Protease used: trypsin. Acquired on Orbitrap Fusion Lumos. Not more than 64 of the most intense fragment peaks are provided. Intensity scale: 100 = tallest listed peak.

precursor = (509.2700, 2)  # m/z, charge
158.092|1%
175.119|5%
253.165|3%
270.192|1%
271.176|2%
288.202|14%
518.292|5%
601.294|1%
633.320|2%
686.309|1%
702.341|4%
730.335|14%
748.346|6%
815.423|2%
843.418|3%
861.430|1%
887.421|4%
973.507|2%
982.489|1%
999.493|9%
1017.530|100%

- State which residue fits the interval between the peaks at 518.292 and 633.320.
  Observed 115.028, residue mass 115.027, matched to aspartate (D).

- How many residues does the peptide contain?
  8 residues in total.

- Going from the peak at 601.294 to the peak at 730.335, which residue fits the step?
  The distance between the peaks is 129.041, which fits the residue mass of glutamate (E), 129.043.

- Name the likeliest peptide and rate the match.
  LRDDTELR [99%]

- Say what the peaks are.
  158.092: y1-NH3
175.119: y1
253.165: b2-NH3
270.192: b2
271.176: y2-NH3
288.202: y2
518.292: y4
601.294: b5
633.320: y5
702.341: a6
730.335: b6
748.346: y6
815.423: a7
843.418: b7
887.421: y7-NH3
1017.530: precursor

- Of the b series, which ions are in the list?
  b2, b5, b6 and b7.

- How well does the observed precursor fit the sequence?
  Theoretical m/z = 509.2698, thus error = +0.4 ppm.

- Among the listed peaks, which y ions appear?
  y1, y2, y4, y5 and y6.